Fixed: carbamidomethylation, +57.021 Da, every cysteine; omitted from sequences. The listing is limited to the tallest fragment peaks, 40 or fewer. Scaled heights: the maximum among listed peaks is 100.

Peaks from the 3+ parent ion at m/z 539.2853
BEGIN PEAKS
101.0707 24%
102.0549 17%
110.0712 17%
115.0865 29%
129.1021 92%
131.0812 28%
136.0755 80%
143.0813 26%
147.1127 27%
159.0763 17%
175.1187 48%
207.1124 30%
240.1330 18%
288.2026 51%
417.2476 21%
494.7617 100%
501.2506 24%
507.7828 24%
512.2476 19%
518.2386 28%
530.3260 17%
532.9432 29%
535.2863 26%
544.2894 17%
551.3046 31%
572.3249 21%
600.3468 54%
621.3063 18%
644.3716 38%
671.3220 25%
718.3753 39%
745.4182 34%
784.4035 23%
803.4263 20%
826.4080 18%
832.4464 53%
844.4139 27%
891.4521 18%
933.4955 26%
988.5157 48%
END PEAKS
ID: QKSGQPGTSTNLEIR
Posterior probability: 99%
Lower-ranked matches: none
Modified residues: none
Mass error: +0.9 ppm
Bonds covered: 9 of 14
Measured neutral mass: 1614.834 Da
Fragment annotation:
BEGIN PEAKS
101.0707 24% <a(1)>
102.0549 17% <Imm-E>
110.0712 17% <?>
115.0865 29% <?>
129.1021 92% <?>
131.0812 28% <?>
136.0755 80% <?>
143.0813 26% <?>
147.1127 27% <?>
159.0763 17% <?>
175.1187 48% <y(1)>
207.1124 30% <?>
240.1330 18% <b(2)-NH3>
288.2026 51% <y(2)>
417.2476 21% <y(3)>
494.7617 100% <?>
501.2506 24% <?>
507.7828 24% <?>
512.2476 19% <b(5)-NH3>
518.2386 28% <?>
530.3260 17% <y(4)>
532.9432 29% <?>
535.2863 26% <y(10)-H2O++>
544.2894 17% <y(10)++>
551.3046 31% <?>
572.3249 21% <?>
600.3468 54% <?>
621.3063 18% <?>
644.3716 38% <y(5)>
671.3220 25% <?>
718.3753 39% <?>
745.4182 34% <y(6)>
784.4035 23% <?>
803.4263 20% <?>
826.4080 18% <?>
832.4464 53% <y(7)>
844.4139 27% <?>
891.4521 18% <?>
933.4955 26% <y(8)>
988.5157 48% <?>
END PEAKS

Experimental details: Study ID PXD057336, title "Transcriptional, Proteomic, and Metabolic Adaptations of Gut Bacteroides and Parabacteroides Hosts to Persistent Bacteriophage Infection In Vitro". Digestion enzyme: trypsin. Tandem mass spectra were obtained on Orbitrap Exploris 480 by means of HCD fragmentation.